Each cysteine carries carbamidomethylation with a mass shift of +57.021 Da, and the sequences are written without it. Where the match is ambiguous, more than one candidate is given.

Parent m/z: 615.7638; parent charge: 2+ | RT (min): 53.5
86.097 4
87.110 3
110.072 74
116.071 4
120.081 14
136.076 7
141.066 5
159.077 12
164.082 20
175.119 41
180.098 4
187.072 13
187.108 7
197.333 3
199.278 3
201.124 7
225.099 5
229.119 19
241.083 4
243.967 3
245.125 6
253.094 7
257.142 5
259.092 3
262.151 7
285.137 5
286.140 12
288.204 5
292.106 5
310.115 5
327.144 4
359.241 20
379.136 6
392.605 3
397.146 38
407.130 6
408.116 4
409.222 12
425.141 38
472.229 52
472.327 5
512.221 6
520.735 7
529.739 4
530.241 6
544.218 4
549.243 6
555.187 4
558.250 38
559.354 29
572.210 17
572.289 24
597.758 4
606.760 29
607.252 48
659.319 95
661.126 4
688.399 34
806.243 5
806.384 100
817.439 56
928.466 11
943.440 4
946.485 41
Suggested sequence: N[+0.9840]GDHFSYFSR
Reliability: 99%
PTMs: deamidation on N1 | Calculated monoisotopic mass: 1229.5102 Da | Intensity explained: 66% | Protein match: DNA ligase 3 (LIG3, P49916) | Protein positions: 519-528 | Observed mass: 1229.513 Da | Stretches of unproven order: none
Annotation: imm. H at 110.07, imm. F at 120.08, imm. Y at 136.08, y1+ at 175.12, int. DH-CO at 225.10, y2-NH3+ at 245.13, int. DH at 253.09, int. HF-CO at 257.14, y2+ at 262.15, int. HF at 285.14, int. GDH at 310.12, a4+ at 397.15, b4-H2O+ at 407.13, b4-NH3+ at 408.12, y3+ at 409.22, b4+ at 425.14, y7++ at 472.23, y8-H2O++ at 520.74, y8++ at 529.74, a5+ at 544.22, y9-H2O++ at 549.24, b5-NH3+ at 555.19, y9++ at 558.25, b5+ at 572.21, y4+ at 572.29, precursor-H2O++ at 606.76, precursor-NH3++ at 607.25, y5+ at 659.32, y6+ at 806.38, y7+ at 943.44
Another precursor seems to contribute: ADVEEESLALR [z=2] - b2+ at 187.07, b3+ at 286.14, y2+ at 288.20, y3+ at 359.24, y4+ at 472.33, y5+ at 559.35, y6+ at 688.40, y7+ at 817.44, y8+ at 946.49

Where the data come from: The material is from Homo sapiens. Experimental condition: treatment: SP1 motif DNA; method: label-free; digestion: trypsin and LysC. Protein digestion was performed with trypsin. Which fragmentation method? HCD.